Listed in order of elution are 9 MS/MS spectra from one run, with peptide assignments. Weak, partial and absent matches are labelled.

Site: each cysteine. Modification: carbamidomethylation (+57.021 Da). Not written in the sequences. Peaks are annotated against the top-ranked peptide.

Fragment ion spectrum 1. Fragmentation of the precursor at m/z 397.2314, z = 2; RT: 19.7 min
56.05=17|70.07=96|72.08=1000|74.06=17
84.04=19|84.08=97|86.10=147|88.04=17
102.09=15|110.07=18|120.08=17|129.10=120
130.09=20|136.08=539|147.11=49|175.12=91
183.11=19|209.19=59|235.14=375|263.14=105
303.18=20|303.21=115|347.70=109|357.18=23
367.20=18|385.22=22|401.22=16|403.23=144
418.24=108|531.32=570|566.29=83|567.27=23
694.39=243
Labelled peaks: none
Putative peptide: unknown
Neutral mass: 792.448 Da

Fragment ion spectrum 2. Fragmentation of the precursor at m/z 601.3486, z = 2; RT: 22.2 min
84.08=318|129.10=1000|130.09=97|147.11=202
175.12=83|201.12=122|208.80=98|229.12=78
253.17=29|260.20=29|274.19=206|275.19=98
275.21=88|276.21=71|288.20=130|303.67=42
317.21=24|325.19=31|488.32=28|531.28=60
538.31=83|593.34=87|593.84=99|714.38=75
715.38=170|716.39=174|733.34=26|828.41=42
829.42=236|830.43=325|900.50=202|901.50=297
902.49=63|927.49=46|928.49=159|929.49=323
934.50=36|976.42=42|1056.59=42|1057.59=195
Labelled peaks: none
Putative peptide: unidentified
Neutral mass: 1200.683 Da

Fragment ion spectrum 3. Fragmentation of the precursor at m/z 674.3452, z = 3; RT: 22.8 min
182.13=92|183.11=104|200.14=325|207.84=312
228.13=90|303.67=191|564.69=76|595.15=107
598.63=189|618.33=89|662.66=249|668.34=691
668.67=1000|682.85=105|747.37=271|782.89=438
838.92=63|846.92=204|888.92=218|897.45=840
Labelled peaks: none
Putative peptide: no confident match
Neutral mass: 2020.014 Da

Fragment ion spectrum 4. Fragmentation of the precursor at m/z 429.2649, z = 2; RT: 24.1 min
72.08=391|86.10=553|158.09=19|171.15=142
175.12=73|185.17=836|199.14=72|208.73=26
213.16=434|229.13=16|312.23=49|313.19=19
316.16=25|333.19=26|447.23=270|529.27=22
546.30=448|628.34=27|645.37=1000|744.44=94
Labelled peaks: 175.12 y1 +R, 447.23 y5, 546.30 y6 +V, 645.37 y7 +V, 213.16 b2 +VL, 312.23 b3 +V, 158.09 y1-NH3, 529.27 y6-NH3, 628.34 y7-NH3, 185.17 a2, 171.15 int VV-CO, 199.14 int VV, 72.08 imm(V), 86.10 imm(L/I)
Putative peptide: VLVVGAGSR - 80%
Neutral mass: 856.515 Da

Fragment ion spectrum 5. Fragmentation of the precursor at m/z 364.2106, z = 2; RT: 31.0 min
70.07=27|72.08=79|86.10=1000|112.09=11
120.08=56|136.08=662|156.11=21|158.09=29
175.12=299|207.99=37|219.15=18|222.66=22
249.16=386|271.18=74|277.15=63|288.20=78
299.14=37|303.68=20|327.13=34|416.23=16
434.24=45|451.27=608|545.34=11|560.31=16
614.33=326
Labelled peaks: none
Putative peptide: unassigned
Neutral mass: 726.407 Da

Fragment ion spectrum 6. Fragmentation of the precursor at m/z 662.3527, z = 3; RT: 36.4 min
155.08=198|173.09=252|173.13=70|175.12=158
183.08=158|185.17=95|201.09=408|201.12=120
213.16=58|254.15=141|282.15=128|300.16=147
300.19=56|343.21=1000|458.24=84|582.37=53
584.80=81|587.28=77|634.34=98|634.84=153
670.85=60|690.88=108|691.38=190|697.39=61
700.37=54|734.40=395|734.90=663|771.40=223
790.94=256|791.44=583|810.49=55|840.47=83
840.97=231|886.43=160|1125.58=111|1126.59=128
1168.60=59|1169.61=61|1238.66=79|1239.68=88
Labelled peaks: none
Putative peptide: not identified
Neutral mass: 1984.036 Da

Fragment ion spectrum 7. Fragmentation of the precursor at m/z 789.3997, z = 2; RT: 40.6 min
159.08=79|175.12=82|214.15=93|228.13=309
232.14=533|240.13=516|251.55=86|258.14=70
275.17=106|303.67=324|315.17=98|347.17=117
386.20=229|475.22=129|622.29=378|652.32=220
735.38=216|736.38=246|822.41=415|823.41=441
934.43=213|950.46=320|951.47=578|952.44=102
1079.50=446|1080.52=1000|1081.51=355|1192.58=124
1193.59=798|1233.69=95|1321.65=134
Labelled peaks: none
Putative peptide: not identified
Neutral mass: 1576.785 Da

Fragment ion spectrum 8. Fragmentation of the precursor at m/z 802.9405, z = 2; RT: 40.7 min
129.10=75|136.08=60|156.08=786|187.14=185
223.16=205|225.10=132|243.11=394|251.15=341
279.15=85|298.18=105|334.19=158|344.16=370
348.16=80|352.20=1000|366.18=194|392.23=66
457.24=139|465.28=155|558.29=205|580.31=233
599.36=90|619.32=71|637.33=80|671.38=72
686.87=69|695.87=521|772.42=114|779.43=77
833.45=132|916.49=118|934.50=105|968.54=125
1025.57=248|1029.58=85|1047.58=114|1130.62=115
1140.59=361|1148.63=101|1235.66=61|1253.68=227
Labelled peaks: none
Putative peptide: unassigned
Neutral mass: 1603.866 Da

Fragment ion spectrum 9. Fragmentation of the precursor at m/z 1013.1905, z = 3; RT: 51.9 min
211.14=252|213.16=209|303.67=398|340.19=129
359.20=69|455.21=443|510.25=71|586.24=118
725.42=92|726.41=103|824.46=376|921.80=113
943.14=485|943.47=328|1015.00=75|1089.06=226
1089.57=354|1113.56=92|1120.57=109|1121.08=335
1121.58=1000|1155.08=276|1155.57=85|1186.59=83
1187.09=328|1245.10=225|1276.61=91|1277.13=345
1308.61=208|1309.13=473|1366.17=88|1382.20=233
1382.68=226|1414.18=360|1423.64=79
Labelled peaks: none
Putative peptide: none found
Neutral mass: 3036.550 Da

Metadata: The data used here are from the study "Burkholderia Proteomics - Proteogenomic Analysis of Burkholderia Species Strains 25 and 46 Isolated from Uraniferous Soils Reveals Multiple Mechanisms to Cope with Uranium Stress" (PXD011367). This one is from Burkholderia sp. H5.7(2011). Sample details: strain: SRS-46; genome: SAMN08567954; material: cells; treatment: untreated (no uranium); dose: 0 µM uranium; time: 1 day; medium: 4 M medium with 0.04% yeast extract. Digest: trypsin. Tandem mass spectra were obtained on Q Exactive.